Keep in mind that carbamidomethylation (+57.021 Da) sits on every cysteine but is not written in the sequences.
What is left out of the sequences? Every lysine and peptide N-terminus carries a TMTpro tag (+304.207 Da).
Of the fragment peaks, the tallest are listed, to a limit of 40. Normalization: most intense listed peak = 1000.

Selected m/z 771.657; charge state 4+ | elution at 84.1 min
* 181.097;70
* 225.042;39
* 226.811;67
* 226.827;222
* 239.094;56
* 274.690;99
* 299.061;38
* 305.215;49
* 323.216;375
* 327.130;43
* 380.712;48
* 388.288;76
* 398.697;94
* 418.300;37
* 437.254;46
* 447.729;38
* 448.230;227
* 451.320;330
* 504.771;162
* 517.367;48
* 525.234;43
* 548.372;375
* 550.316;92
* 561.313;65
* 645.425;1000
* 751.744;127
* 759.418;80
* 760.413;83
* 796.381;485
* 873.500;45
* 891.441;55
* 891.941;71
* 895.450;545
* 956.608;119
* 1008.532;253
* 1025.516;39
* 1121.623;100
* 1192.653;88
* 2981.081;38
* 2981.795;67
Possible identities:
1. SGTMDVILAGGTENMSQMPTLPPK [90%]
PTMs: only the fixed ones; Theoretical neutral mass: 3082.5998 Da; Matched intensity: 66%; Bond coverage: 10 of 23; Species: Bdellovibrio bacteriovorus; Measured neutral mass: 3082.599 Da
Peaks accounted for: {"y2++": 274.690, "tag ion": 305.215, "y3++": 323.216, "y1": 451.320, "y2": 548.372, "b3": 550.316, "y3": 645.425, "b5": 796.381, "b6": 895.450, "y6": 956.608, "b7": 1008.532, "b8": 1121.623, "b9": 1192.653}

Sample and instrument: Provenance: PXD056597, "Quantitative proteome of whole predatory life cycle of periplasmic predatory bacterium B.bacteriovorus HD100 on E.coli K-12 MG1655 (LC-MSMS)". This sample is of Bdellovibrio bacteriovorus HD100 origin. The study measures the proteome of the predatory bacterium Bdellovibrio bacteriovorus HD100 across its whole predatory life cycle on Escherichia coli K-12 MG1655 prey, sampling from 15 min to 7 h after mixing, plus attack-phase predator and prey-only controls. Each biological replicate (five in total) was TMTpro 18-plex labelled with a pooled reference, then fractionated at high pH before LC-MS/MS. Sample details: strain: HD100 and K-12 MG1655; material: cell pellet; genotype: wild type; medium: Ca/HEPES buffer. The enzyme used for digestion was trypsin. For these measurements the instrument was Orbitrap Fusion Lumos.